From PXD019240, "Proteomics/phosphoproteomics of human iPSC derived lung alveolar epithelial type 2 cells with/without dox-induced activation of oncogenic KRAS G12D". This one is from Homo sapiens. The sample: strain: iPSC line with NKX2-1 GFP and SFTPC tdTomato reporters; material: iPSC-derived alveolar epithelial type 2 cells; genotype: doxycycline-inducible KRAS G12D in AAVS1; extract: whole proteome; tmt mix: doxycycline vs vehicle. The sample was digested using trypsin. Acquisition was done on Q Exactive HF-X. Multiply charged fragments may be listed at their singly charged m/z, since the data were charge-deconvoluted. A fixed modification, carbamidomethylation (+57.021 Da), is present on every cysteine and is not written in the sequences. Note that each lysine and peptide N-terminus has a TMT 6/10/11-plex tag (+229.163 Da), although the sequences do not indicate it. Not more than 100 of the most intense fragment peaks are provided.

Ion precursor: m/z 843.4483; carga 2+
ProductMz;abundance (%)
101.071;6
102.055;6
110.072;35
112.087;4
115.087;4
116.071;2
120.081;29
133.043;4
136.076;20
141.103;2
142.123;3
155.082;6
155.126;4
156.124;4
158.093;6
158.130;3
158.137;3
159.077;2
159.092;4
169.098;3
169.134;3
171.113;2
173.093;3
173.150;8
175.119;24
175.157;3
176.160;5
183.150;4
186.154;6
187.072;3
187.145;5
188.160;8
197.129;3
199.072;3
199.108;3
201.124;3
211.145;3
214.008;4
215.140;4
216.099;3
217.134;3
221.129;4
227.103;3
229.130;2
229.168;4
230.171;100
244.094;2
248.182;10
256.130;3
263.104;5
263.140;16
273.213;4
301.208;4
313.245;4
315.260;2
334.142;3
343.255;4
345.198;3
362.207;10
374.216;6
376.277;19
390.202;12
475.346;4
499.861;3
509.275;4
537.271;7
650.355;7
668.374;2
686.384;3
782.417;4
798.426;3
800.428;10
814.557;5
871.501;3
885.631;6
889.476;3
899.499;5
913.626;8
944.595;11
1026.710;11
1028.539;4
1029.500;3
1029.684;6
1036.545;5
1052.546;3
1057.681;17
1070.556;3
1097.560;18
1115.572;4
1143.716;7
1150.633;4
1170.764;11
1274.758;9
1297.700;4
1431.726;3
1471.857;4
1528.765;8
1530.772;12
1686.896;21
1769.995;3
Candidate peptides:
  CFLFTATLEQAR, probability 99%
Formula: C73[13C]4H121N18[15N]O21S | Explained intensity: 34%
Fragment annotation:
mz,ion
175.12,y1 +R
374.22,y3 +QA
889.48,y8
1036.55,y9 +F
390.20,b1 +C
537.27,b2 +F
650.36,b3 +L
1070.56,b7
158.09,y1-17
229.13,y2-17
1052.55,b7-18
362.21,a1
509.28,a2
101.07,imm(Q)
102.06,imm(E)
112.09,imm(R-17)
120.08,imm(F)
133.04,imm(C(cam))
230.17,tag ion